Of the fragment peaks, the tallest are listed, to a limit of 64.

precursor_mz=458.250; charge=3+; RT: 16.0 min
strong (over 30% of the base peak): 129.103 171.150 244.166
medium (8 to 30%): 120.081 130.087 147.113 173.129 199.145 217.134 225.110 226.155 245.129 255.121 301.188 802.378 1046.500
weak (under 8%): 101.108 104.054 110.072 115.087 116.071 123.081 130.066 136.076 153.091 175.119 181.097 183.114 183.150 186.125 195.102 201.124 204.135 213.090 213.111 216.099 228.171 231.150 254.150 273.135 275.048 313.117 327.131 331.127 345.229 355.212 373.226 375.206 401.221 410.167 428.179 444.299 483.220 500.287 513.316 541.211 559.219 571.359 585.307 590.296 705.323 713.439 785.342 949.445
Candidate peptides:
1. VVKPFPDNTMPK, probability 99%
Modifications: none | Monoisotopic mass: 1371.7221 Da | Explained intensity: 58% | Bonds covered: 9 of 11 | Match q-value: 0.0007 | Protein: Putative dihem cytochrome c (NITMOv2_3642, A0A0K2GGR8) | Protein's organism: Nitrospira moscoviensis | Order not shown by the fragments: N8-T9
Fragment ions:
101.108 → imm. K
104.054 → imm. M
120.081 → imm. F
129.103 → y1-H2O
130.087 → y1-NH3
147.113 → y1
171.150 → a2
199.145 → b2
204.135 → b4-NH3^2+
226.155 → y2-H2O
244.166 → y2
313.117 → DNT-H2O internal
327.131 → PDN internal
331.127 → DNT internal
373.226 → KPF internal
375.206 → y3
428.179 → PDNT internal
559.219 → PDNTM internal
571.359 → b5
590.296 → y5
705.323 → y6
802.378 → y7
949.445 → y8
1046.500 → y9

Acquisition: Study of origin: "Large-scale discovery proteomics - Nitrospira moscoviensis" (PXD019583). The sample was prepared from Nitrospira moscoviensis. Sample details: strain: M-1; genome: NZ_CP011801.1; material: cells; medium: NOB mineral salts medium with nitrite; setting: membrane bioreactor, steady state; extract: membrane protein fraction (DDM solubilised). The protein sample was treated with trypsin for digestion. Instrument used: Q Exactive.